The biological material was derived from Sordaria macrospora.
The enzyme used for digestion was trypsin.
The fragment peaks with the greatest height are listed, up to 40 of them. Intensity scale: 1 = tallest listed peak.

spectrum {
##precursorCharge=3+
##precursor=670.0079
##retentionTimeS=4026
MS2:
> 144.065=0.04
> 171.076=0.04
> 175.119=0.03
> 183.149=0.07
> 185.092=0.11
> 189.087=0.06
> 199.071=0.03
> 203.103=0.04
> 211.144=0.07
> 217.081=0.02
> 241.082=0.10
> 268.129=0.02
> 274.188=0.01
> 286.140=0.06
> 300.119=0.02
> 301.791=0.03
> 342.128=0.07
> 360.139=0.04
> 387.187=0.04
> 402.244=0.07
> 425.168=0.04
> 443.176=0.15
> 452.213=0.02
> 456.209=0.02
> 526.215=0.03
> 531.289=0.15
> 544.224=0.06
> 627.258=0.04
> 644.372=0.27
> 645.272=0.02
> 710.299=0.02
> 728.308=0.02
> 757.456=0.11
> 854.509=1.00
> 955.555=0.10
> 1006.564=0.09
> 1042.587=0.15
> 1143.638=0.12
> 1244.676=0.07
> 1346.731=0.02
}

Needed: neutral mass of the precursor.
The m/z less the proton mass (1.00728), all multiplied by 3, is 2007.002 Da.

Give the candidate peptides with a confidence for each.
(+42.01)-TDTTTTTTTSTPLLEQVR, probability 0.99

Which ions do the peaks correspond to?
854.509 = y7 | 644.372 = y5 | 443.176 = b4-H2O | 1042.587 = y9 | 531.289 = y4 | 1143.638 = y10 | 757.456 = y6 | 185.092 = int. TT-H2O | 241.082 = b2-H2O | 955.555 = y8 | 342.128 = b3-H2O | 1244.676 = y11 | 183.149 = int. PL-CO | 211.144 = int. PL | 402.244 = y3 | 544.224 = b5-H2O | 189.087 = int. TS | 286.140 = int. STP | 203.103 = int. TT | 387.187 = int. TSTP | 360.139 = b3 | 144.065 = b1 | 171.076 = int. TS-H2O | 175.119 = y1 | 199.071 = int. DT-H2O | 268.129 = int. STP-H2O | 645.272 = b6-H2O | 217.081 = int. DT | 274.188 = y2